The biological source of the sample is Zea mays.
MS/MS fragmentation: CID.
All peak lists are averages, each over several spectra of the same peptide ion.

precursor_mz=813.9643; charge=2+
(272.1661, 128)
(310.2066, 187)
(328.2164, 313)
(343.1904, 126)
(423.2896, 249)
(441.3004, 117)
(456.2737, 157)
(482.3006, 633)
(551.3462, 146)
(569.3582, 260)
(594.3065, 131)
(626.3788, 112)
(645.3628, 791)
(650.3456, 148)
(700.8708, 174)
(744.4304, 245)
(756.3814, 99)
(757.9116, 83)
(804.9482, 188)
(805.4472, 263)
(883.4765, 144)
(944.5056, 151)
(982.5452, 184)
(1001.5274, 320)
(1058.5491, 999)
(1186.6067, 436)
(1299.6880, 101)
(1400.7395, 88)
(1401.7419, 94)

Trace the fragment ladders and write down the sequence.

At charge 2+, a precursor m/z of 813.9643 gives a neutral mass of 1625.914 Da.

For the y series, read from the C-terminus and start from water plus a proton (19.018):
y2 272.1661: +253.1483 = a gap that may be P + R (this step gives no order)
y4 482.3006: +210.1345 = a gap that may be L/I + P (this step gives no order)
y5 645.3628: +163.0622 = Y
y6 744.4304: +99.0676 = V
y8 944.5056: +200.0752 = a gap that may be A + E, or C + P (this step gives no order)
y9 1001.5274: +57.0218 = G
y10 1058.5491: +57.0217 = G
y11 1186.6067: +128.0576 = Q
y12 1299.6880: +113.0813 = L/I
y13 1400.7395: +101.0515 = T
Subtract the last y ion from the whole peptide (MH+): 226.18 = possibly L/I + L/I

The b series is read from the N-terminus and starts from a proton (1.007):
b? 328.2164: +327.2091 = an unresolved gap
b? 441.3004: +113.0840 = L/I
b? 569.3582: +128.0578 = Q
b? 626.3788: +57.0206 = G
b? 883.4765: +257.0977 = a gap that may be A + W, or E + Q (this step gives no order)
b? 982.5452: +99.0687 = V

These singly charged ions give only part of the sequence: (226.18 Da)TLQGG(200.0752 Da)VY(210.1345 Da)(253.1483 Da). L stands for leucine or isoleucine, which have the same mass.

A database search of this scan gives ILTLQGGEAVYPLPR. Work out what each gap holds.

Gap 226.18 -> IL (226.168)
Gap 200.0752 -> EA (200.080)
Gap 210.1345 -> PL (210.137)
Gap 253.1483 -> PR (253.154)
Peptide mass: 1625.914 Da (calculated).

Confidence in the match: 99%
Peaks accounted for: 272.1661 (y2), 482.3006 (y4), 645.3628 (y5), 744.4304 (y6), 944.5056 (y8), 1001.5274 (y9), 1058.5491 (y10), 1186.6067 (y11), 1299.6880 (y12), 650.3456 (y12++), 1400.7395 (y13), 700.8708 (y13++), 328.2164 (b3), 441.3004 (b4), 569.3582 (b5), 626.3788 (b6), 883.4765 (b9), 982.5452 (b10), 310.2066 (b3-H2O), 423.2896 (b4-H2O), 551.3462 (b5-H2O), 804.9482 (parent-H2O++), 805.4472 (parent-NH3++), 343.1904 (int TLQ), 456.2737 (int LTLQ), 1401.7419 (y13 iso1)